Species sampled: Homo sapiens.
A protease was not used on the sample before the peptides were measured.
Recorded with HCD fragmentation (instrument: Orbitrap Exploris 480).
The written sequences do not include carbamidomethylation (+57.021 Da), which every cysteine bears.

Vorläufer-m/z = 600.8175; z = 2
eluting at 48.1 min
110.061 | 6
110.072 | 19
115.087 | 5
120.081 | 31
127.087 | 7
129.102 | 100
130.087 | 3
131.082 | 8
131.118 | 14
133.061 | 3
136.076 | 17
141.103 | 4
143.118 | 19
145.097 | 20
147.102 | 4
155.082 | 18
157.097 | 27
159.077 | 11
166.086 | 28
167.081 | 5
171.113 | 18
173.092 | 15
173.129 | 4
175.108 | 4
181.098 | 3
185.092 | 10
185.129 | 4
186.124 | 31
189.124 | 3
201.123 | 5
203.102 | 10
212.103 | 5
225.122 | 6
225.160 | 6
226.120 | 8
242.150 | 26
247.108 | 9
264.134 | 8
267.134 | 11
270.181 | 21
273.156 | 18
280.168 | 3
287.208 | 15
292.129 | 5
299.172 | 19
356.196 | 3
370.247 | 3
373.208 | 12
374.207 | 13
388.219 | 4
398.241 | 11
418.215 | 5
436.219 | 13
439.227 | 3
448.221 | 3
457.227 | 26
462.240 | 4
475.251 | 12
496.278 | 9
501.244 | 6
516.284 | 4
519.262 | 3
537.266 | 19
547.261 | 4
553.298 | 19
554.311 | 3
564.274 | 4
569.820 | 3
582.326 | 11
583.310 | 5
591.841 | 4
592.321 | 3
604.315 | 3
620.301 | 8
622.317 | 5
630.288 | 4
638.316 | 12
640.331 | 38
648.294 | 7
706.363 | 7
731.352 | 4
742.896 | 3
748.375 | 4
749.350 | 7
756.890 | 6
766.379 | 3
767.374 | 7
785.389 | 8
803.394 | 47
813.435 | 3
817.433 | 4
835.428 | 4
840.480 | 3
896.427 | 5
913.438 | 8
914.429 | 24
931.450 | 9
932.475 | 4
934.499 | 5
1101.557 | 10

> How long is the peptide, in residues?
The peptide has 11 residues.

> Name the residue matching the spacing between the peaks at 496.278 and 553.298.
The spacing comes out at 57.020. That corresponds to glycine (G), residue mass 57.021.

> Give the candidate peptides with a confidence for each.
1. VGLQYSGKTTF (0.99)

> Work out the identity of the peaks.
- y1 +F, 166.086
- y2 +T, 267.134
- y4 +KT, 496.278
- y5 +G, 553.298
- y6 +S, 640.331
- y7 +Y, 803.394
- y8 +Q, 931.450
- y10 +GL, 1101.557
- b2 +VG, 157.097
- b3 +L, 270.181
- b4 +Q, 398.241
- b9, 934.499
- y6-H2O, 622.317
- y7-H2O, 785.389
- y8-H2O, 913.438
- y8-NH3, 914.429
- y8-H2O++, 457.227
- a2, 129.102
- a4, 370.247
- int(GL-CO), 143.118
- int(GL), 171.113
- int(TT-CO), 175.108
- int(TT-H2O), 185.092
- int(GK), 186.124
- int(TT), 203.102
- int(LQ), 242.150
- int(QY-CO), 264.134
- int(SGK), 273.156
- int(QY), 292.129
- int(GLQ), 299.172
- int(SGKT), 374.207
- int(GKTT), 388.219
- int(YSGK), 436.219
- immonium F, 120.081
- immonium Y, 136.076

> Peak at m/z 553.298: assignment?
That peak, m/z 553.298, is y5: the last 5 residues (GKTTF), charge 1+.

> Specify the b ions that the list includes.
b2, b3, b4 and b9.

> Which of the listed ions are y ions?
y1, y2, y4, y5, y6, y7, y8 and y10.